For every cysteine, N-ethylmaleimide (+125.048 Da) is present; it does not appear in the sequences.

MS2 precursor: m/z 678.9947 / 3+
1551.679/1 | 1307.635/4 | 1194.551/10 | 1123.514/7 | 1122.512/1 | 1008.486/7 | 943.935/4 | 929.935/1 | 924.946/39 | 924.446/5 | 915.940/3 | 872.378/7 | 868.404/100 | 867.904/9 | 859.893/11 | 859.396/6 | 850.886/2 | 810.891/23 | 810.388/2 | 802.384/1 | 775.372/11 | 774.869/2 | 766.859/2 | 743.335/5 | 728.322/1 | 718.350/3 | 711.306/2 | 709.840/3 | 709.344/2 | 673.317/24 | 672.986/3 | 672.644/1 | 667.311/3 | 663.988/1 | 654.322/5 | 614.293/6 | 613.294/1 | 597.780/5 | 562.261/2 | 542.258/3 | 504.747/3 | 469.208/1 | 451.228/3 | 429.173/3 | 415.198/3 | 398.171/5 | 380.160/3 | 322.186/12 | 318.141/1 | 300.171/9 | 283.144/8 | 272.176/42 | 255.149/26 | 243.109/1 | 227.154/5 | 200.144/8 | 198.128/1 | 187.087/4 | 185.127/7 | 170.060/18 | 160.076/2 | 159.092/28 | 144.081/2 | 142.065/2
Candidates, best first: {"WLDANQLADK(+8)EEYEHR(+10)": "99%"}
Modified residues: a heavy SILAC label on K10 and a heavy SILAC label on R16
Molecular formula: C76[13C]12H129N19[15N]6O30
Share of listed intensity explained: 76%
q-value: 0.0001
Protein match: Heat shock 70 kDa protein cognate 4 (Hsc70-4, P11147)
Residues: 580-595
Observed mass: 2033.962 Da
Residues the ladder does not order: none
Fragment assignments: 185.127 -> y1, 322.186 -> y2, 451.228 -> y3, 614.293 -> y4, 743.335 -> y5, 872.378 -> y6, 1008.486 -> y7, 504.747 -> y7²⁺, 1123.514 -> y8, 562.261 -> y8²⁺, 1194.551 -> y9, 597.780 -> y9²⁺, 1307.635 -> y10, 654.322 -> y10²⁺, 718.350 -> y11²⁺, 775.372 -> y12²⁺, 810.891 -> y13²⁺, 868.404 -> y14²⁺, 924.946 -> y15²⁺, 300.171 -> b2, 415.198 -> b3, 709.344 -> y11-H2O²⁺, 709.840 -> y11-NH3²⁺, 766.859 -> y12-NH3²⁺, 802.384 -> y13-NH3²⁺, 859.396 -> y14-H2O²⁺, 859.893 -> y14-NH3²⁺, 915.940 -> y15-H2O²⁺, 711.306 -> b6-NH3, 272.176 -> a2, 672.986 -> prec-H2O³⁺, 673.317 -> prec-NH3³⁺, 243.109 -> NQ internal, 429.173 -> DANQ internal, 159.092 -> imm(W)

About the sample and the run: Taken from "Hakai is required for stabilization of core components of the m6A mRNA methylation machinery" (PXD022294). The analysed material came from Drosophila melanogaster. Sample conditions: strain: S2R+; material: cells; silac mix: Hakai knockdown (heavy) vs lacZ control knockdown (light), forward. enzyme=trypsin. Run on Q Exactive Plus, fragmented with HCD.